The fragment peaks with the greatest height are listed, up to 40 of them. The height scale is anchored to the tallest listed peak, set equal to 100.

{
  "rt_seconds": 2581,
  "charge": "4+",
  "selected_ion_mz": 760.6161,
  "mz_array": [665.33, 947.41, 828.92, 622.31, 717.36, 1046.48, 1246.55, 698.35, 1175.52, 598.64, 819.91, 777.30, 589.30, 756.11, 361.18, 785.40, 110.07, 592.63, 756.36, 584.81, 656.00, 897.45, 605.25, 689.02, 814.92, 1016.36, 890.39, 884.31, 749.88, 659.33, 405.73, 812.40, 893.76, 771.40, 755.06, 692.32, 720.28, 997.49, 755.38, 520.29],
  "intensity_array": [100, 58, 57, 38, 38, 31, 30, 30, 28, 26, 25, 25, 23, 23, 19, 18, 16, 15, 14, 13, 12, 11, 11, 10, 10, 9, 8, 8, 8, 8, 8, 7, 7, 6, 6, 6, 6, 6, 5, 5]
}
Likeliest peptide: RRPSALETGAEATTGASHAEVGLGDEDGER (prob. 0.99)
PTMs: none
Molecular formula: C122H199N41O50
Mass error: +2.1 ppm
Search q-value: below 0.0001
Precursor neutral mass: 3038.435 Da
Order taken from the database: R1-E7, T8-A10, A12-G15, E26-D27, G28-R30
Assigned peaks:
m/z 110.07: imm(H)
m/z 361.18: y3
m/z 405.73: b7^2
m/z 520.29: b10^2
m/z 584.81: b11^2
m/z 598.64: b18^3
m/z 605.25: y5
m/z 622.31: b19^3
m/z 665.33: b20^3
m/z 698.35: b21^3
m/z 717.36: b22^3
m/z 720.28: y6
m/z 749.88: b15^2
m/z 755.06: b23^3
m/z 756.11: parent-18^4
m/z 756.36: parent-17^4
m/z 777.30: y7
m/z 785.40: b16^2
m/z 812.40: b25^3
m/z 819.91: b17-18^2
m/z 828.92: b17^2
m/z 890.39: y8
m/z 893.76: b27^3
m/z 897.45: b18^2
m/z 947.41: y9
m/z 997.49: b20^2
m/z 1046.48: y10
m/z 1175.52: y11
m/z 1246.55: y12

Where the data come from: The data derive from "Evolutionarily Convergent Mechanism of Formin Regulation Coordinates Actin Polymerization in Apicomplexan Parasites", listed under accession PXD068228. Sample source (organism): Toxoplasma gondii ME49. Experimental condition: strain: ME49; extract: in-gel tryptic digest. Digestion enzyme: trypsin. The data come from Orbitrap Eclipse.